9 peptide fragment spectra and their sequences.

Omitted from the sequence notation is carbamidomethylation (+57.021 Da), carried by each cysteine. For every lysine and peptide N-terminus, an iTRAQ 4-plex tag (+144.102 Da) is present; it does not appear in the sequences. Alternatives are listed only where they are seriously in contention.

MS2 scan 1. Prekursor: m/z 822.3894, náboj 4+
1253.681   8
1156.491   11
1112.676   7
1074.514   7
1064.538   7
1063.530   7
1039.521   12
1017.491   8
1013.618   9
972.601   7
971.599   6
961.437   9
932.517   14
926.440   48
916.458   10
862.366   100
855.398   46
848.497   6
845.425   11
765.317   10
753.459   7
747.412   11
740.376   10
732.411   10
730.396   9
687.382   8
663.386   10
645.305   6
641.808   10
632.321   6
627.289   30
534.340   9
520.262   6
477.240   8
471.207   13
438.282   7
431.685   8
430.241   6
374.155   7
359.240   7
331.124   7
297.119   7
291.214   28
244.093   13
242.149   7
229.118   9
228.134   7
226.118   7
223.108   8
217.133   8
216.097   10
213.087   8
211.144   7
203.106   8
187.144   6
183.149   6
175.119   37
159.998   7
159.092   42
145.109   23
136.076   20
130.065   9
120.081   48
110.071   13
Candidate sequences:
* GFYDLDALNEAAWTSAQSQLVPCNVCGR (0.90)
Peak labels: 175.119 [y1 +R], 765.317 [y6], 862.366 [y7 +P], 431.685 [y7^2], 961.437 [y8 +V], 1074.514 [y9 +L], 645.305 [y11^2 +SQ], 627.289 [b4], 740.376 [b5 +L], 855.398 [b6 +D], 926.440 [b7 +A], 1039.521 [b8 +L], 216.097 [int(QS)], 228.134 [int(LN)], 229.118 [int(DL)], 242.149 [int(QL)], 244.093 [int(NE)], 120.081 [imm. F], 136.076 [imm. Y], 159.092 [imm. W], 145.109 [tag ion]

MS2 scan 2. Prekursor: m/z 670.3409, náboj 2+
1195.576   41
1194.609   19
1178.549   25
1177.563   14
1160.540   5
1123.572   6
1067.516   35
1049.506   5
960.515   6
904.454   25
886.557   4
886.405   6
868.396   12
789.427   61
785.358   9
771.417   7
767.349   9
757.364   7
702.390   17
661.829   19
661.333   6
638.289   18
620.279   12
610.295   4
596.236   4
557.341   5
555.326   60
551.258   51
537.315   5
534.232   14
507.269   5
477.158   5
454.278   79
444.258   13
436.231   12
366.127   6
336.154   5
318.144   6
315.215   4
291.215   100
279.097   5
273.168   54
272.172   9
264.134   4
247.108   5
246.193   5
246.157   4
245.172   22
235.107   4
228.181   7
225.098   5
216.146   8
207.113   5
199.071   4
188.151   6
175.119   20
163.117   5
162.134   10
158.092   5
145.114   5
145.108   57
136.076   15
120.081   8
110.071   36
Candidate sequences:
* QYDSFTYK (0.99)
Peak labels: 291.215 [y1 +K], 454.278 [y2 +Y], 555.326 [y3 +T], 702.390 [y4 +F], 789.427 [y5 +S], 904.454 [y6 +D], 1067.516 [y7 +Y], 273.168 [b1 +Q], 436.231 [b2 +Y], 551.258 [b3 +D], 638.289 [b4 +S], 785.358 [b5 +F], 886.405 [b6 +T], 537.315 [y3-18], 771.417 [y5-18], 1049.506 [y7-18], 534.232 [b3-17], 620.279 [b4-18], 767.349 [b5-18], 868.396 [b6-18], 245.172 [a1], 610.295 [a4], 757.364 [a5], 661.333 [parent-18^2], 661.829 [parent-17^2], 207.113 [int(SF-28)], 235.107 [int(SF)], 279.097 [int(YD)], 318.144 [int(SFT-18)], 336.154 [int(SFT)], 366.127 [int(YDS)], 120.081 [imm. F], 136.076 [imm. Y], 145.108 [tag ion]

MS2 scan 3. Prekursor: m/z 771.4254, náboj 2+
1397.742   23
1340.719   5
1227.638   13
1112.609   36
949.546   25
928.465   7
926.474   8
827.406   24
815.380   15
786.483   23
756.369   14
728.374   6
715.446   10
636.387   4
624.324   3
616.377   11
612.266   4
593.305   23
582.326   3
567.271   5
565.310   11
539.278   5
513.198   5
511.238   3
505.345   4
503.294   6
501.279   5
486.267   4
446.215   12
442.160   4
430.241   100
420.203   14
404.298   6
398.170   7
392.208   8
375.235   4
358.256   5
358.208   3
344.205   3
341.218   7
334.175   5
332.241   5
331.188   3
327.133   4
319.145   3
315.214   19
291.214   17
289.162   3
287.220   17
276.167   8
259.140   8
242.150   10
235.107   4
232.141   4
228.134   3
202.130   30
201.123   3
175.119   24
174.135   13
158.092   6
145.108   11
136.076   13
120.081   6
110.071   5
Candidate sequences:
* GLDYYAVLQVTR (0.99)
Peak labels: 175.119 [y1 +R], 276.167 [y2 +T], 375.235 [y3 +V], 503.294 [y4 +Q], 616.377 [y5 +L], 715.446 [y6 +V], 786.483 [y7 +A], 949.546 [y8 +Y], 1112.609 [y9 +Y], 1227.638 [y10 +D], 1340.719 [y11 +L], 202.130 [b1 +G], 315.214 [b2 +L], 430.241 [b3 +D], 593.305 [b4 +Y], 756.369 [b5 +Y], 827.406 [b6 +A], 926.474 [b7 +V], 158.092 [y1-17], 259.140 [y2-17], 358.208 [y3-17], 486.267 [y4-17], 174.135 [a1], 287.220 [a2], 565.310 [a4], 728.374 [a5], 201.123 [int(VT)], 228.134 [int(QV)], 235.107 [int(YA)], 242.150 [int(LQ)], 327.133 [int(YY)], 334.175 [int(YAV)], 341.218 [int(VLQ)], 398.170 [int(YYA)], 442.160 [int(DYY)], 513.198 [int(DYYA)], 136.076 [imm. Y], 145.108 [tag ion]

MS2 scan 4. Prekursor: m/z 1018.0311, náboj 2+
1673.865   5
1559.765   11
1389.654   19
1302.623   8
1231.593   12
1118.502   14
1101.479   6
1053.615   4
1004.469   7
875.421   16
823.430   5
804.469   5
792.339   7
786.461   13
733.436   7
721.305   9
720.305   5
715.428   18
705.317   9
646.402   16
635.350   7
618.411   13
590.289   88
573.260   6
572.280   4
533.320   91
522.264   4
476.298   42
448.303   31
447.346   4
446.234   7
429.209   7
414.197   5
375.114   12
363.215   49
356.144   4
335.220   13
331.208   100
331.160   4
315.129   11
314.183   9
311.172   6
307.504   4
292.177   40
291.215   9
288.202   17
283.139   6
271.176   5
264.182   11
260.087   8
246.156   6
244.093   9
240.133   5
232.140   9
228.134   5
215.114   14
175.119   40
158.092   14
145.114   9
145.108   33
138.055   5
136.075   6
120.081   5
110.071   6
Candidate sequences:
* FALGISAINEAVDSGDVGR (0.99)
Peak labels: 175.119 [y1 +R], 232.140 [y2 +G], 331.208 [y3 +V], 446.234 [y4 +D], 590.289 [y6 +SG], 705.317 [y7 +D], 875.421 [y9 +AV], 1004.469 [y10 +E], 1118.502 [y11 +N], 1231.593 [y12 +I], 1302.623 [y13 +A], 1389.654 [y14 +S], 1559.765 [y16 +GI], 292.177 [b1 +F], 363.215 [b2 +A], 476.298 [b3 +L], 533.320 [b4 +G], 646.402 [b5 +I], 733.436 [b6 +S], 804.469 [b7 +A], 158.092 [y1-17], 215.114 [y2-17], 314.183 [y3-17], 429.209 [y4-17], 572.280 [y6-18], 573.260 [y6-17], 1101.479 [y11-17], 715.428 [b6-18], 786.461 [b7-18], 264.182 [a1], 335.220 [a2], 448.303 [a3], 618.411 [a5], 228.134 [int(IN)], 244.093 [int(NE)], 260.087 [int(DSG)], 315.129 [int(NEA)], 375.114 [int(DSGD)], 414.197 [int(NEAV)], 120.081 [imm. F], 145.108 [tag ion]

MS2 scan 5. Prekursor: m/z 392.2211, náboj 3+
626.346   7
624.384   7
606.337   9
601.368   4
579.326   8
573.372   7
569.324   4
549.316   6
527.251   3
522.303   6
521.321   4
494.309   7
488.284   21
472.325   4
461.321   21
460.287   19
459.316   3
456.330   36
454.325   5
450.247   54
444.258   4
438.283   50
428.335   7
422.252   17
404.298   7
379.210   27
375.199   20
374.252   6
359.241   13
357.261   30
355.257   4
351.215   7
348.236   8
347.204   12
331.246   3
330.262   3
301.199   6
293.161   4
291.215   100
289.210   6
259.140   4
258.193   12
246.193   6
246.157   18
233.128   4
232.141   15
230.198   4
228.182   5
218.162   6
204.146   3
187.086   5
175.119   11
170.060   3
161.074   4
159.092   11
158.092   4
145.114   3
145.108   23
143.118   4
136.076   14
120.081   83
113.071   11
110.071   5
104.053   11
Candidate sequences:
* SFAVGMFK (0.99)
Peak labels: 291.215 [y1 +K], 438.283 [y2 +F], 569.324 [y3 +M], 626.346 [y4 +G], 232.141 [b1 +S], 379.210 [b2 +F], 450.247 [b3 +A], 549.316 [b4 +V], 606.337 [b5 +G], 204.146 [a1], 351.215 [a2], 422.252 [a3], 521.321 [a4], 104.053 [imm. M], 120.081 [imm. F], 145.108 [tag ion]

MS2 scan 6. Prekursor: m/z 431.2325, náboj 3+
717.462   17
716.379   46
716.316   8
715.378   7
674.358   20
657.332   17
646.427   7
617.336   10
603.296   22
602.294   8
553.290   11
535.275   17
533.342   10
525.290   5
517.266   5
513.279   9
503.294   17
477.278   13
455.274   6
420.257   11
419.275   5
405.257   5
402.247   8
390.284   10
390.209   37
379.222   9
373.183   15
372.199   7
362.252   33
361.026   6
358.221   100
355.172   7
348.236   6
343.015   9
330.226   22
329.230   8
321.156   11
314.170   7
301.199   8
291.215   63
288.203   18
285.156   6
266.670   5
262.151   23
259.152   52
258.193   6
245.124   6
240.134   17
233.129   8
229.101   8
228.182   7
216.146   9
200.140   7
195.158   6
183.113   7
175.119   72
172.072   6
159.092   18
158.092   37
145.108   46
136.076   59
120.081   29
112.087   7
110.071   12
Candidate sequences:
* NVPYGNIQSR (0.99)
Peak labels: 175.119 [y1 +R], 262.151 [y2 +S], 390.209 [y3 +Q], 503.294 [y4 +I], 617.336 [y5 +N], 674.358 [y6 +G], 259.152 [b1 +N], 358.221 [b2 +V], 455.274 [b3 +P], 158.092 [y1-17], 245.124 [y2-17], 372.199 [y3-18], 373.183 [y3-17], 657.332 [y6-17], 330.226 [a2], 172.072 [int(GN)], 285.156 [int(GNI)], 112.087 [imm. R-17], 136.076 [imm. Y], 145.108 [tag ion]

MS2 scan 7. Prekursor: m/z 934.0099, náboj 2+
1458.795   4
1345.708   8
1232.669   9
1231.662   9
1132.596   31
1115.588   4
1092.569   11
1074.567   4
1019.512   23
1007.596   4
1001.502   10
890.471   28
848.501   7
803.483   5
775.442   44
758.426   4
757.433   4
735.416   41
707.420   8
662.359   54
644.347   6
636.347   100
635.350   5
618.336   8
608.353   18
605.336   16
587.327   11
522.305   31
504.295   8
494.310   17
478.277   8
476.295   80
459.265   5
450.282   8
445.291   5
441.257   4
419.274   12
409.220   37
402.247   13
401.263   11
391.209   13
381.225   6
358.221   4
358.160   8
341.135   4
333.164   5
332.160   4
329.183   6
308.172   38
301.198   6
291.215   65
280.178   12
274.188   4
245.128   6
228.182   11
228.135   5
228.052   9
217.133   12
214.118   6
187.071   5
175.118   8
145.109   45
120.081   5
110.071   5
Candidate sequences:
* YTLNVLEDLGEGQK (0.99)
Peak labels: 291.215 [y1 +K], 419.274 [y2 +Q], 476.295 [y3 +G], 605.336 [y4 +E], 662.359 [y5 +G], 775.442 [y6 +L], 890.471 [y7 +D], 1019.512 [y8 +E], 1132.596 [y9 +L], 1231.662 [y10 +V], 1345.708 [y11 +N], 1458.795 [y12 +L], 308.172 [b1 +Y], 409.220 [b2 +T], 522.305 [b3 +L], 636.347 [b4 +N], 735.416 [b5 +V], 848.501 [b6 +L], 1092.569 [b8 +ED], 274.188 [y1-17], 401.263 [y2-18], 402.247 [y2-17], 459.265 [y3-17], 587.327 [y4-18], 644.347 [y5-18], 757.433 [y6-18], 1001.502 [y8-18], 391.209 [b2-18], 504.295 [b3-18], 618.336 [b4-18], 1074.567 [b8-18], 280.178 [a1], 381.225 [a2], 494.310 [a3], 608.353 [a4], 707.420 [a5], 187.071 [int(GE)], 214.118 [int(NV)], 228.135 [int(LN)], 329.183 [int(TLN)], 358.160 [int(LED)], 145.109 [tag ion], 1232.669 [y10 13C]

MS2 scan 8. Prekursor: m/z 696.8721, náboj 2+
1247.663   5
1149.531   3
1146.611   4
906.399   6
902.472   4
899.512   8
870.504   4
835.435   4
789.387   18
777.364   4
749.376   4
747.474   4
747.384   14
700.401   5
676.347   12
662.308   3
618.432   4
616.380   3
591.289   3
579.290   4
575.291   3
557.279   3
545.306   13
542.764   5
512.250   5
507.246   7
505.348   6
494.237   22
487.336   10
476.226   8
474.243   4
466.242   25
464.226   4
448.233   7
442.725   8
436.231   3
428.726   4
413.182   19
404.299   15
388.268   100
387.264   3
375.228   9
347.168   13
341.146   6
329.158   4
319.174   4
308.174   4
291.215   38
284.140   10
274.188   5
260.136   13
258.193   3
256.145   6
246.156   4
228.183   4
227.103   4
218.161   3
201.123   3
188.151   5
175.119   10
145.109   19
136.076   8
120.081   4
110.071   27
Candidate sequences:
* DSFPWEVPK (0.99)
Peak labels: 291.215 [y1 +K], 388.268 [y2 +P], 487.336 [y3 +V], 616.380 [y4 +E], 899.512 [y6 +PW], 260.136 [b1 +D], 347.168 [b2 +S], 494.237 [b3 +F], 591.289 [b4 +P], 777.364 [b5 +W], 274.188 [y1-17], 329.158 [b2-18], 476.226 [b3-18], 319.174 [a2], 466.242 [a3], 749.376 [a5], 256.145 [int(PW-28)], 284.140 [int(PW)], 413.182 [int(PWE)], 512.250 [int(PWEV)], 120.081 [imm. F], 145.109 [tag ion]

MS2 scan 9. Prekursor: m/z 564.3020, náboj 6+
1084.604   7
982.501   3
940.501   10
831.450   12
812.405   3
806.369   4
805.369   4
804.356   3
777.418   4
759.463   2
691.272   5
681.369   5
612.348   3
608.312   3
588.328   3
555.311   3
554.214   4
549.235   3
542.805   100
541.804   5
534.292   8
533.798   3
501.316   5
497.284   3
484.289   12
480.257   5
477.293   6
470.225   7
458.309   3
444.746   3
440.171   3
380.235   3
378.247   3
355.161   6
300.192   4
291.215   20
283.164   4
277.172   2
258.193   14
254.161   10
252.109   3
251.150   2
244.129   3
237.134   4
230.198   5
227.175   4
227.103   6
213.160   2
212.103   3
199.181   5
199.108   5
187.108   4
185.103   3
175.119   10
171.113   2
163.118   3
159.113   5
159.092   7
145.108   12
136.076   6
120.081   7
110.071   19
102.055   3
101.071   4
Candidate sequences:
* IPEQSVLLLHACAHNPTGVDPRPEQWK (0.90)
Peak labels: 291.215 [y1 +K], 477.293 [y2 +W], 831.450 [y5 +PEQ], 1084.604 [y7 +PR], 542.805 [y7^2], 777.418 [y12^2], 258.193 [b1 +I], 484.289 [b3 +PE], 612.348 [b4 +Q], 588.328 [y3-17], 533.798 [y7-18^2], 534.292 [y7-17^2], 681.369 [b5-18], 230.198 [a1], 159.113 [int(SV-28)], 171.113 [int(PT-28)], 187.108 [int(SV)], 199.108 [int(PT)], 199.181 [int(LL-28)], 212.103 [int(NP)], 213.160 [int(VL)], 227.103 [int(PE)], 227.175 [int(LL)], 251.150 [int(LH)], 252.109 [int(HN)], 254.161 [int(PR)], 300.192 [int(SVL)], 355.161 [int(PEQ)], 440.171 [int(HACA)], 470.225 [int(PTGVD)], 480.257 [int(PRPE)], 608.312 [int(PRPEQ)], 101.071 [imm. Q], 102.055 [imm. E], 110.071 [imm. H], 159.092 [imm. W], 145.108 [tag ion]

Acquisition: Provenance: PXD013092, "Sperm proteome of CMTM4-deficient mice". Origin (species): Mus musculus. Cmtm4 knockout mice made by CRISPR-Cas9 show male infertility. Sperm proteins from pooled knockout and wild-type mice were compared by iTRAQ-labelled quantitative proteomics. Pooled sperm proteins reduced with DTT, alkylated with iodoacetamide, trypsin digested overnight, iTRAQ labelled; analysed on a Q Exactive. Sample conditions: material: sperm; itraq mix: Cmtm4 knockout and wild type. The protein sample was treated with trypsin for digestion. The measurements were made on Q Exactive.